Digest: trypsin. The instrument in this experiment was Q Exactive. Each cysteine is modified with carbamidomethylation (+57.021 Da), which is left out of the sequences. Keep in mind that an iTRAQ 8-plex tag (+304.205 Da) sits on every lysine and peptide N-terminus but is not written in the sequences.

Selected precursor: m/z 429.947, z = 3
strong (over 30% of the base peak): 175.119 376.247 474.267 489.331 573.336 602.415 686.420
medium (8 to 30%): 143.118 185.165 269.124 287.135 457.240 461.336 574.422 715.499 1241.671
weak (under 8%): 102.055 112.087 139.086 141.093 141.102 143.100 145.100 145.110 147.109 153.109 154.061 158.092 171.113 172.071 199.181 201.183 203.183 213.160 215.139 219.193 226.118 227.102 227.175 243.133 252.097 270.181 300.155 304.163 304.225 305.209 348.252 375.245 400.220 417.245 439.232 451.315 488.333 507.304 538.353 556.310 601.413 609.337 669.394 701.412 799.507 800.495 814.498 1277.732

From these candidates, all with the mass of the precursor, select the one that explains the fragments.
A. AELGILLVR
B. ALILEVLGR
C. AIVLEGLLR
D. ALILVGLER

D. Count of matched b and y ions: 2 for A, 8 for B, 4 for C and 11 for D.

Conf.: 99%
Peak assignments: y1 175.119 | y2 304.163 | y3 417.245 | y4 474.267 | y5 573.336 | y6 686.420 | y7 799.507 | b1 376.247 | b2 489.331 | b3 602.415 | b4 715.499 | y1-NH3 158.092 | y2-NH3 287.135 | y3-NH3 400.220 | y4-NH3 457.240 | y5-NH3 556.310 | y6-NH3 669.394 | a1 348.252 | a2 461.336 | a3 574.422 | GL-CO internal 143.118 | GL internal 171.113 | LV-CO internal 185.165 | LI-CO internal 199.181 | LV internal 213.160 | LE-CO internal 215.139 | LI internal 227.175 | LE internal 243.133 | LVG internal 270.181 | GLE internal 300.155 | imm(E) 102.055 | imm(R-NH3) 112.087